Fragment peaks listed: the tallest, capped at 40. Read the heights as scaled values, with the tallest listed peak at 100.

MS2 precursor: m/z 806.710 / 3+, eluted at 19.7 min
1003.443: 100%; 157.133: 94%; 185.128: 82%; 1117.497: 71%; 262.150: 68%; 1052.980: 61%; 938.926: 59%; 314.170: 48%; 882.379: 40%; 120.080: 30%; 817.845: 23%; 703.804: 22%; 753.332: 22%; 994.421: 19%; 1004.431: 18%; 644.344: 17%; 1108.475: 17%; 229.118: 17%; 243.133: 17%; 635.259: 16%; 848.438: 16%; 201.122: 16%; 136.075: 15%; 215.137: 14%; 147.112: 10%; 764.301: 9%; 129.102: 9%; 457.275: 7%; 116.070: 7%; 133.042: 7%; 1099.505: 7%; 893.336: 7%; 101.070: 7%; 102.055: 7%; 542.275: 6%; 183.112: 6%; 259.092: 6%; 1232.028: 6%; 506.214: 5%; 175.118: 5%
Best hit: ALEVELEEVRDQ[+0.9840]LEEEEDSR - very likely, 95%
Modified residues: deamidation on Q12 | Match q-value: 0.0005 | Taxon: Dictyostelium discoideum | Measured neutral mass: 2417.108 Da | Order taken from the database: A1-L2, R10-L13, E17-D18
What each peak is: 1003.443 is y16^2, 157.133 is a2, 185.128 is b2, 1117.497 is y18^2, 262.150 is y2, 1052.980 is y17^2, 938.926 is y15^2, 314.170 is b3, 882.379 is y14^2, 703.804 is y11^2, 753.332 is y12^2, 229.118 is int. EV, 243.133 is int. LE, 635.259 is y5, 201.122 is int. EV-CO, 215.137 is int. LE-CO, 764.301 is y6, 893.336 is y7, 102.055 is imm E, 542.275 is b5, 259.092 is int. EE, 506.214 is y4, 175.118 is y1

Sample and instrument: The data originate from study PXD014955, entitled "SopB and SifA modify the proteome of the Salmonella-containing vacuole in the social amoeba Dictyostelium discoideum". The study covers Dictyostelium discoideum and Salmonella enterica subsp. enterica serovar Typhimurium str. 14028S. The sample: fraction: gel slice 2. Proteolysis was carried out with trypsin. These are HCD spectra acquired on Q Exactive.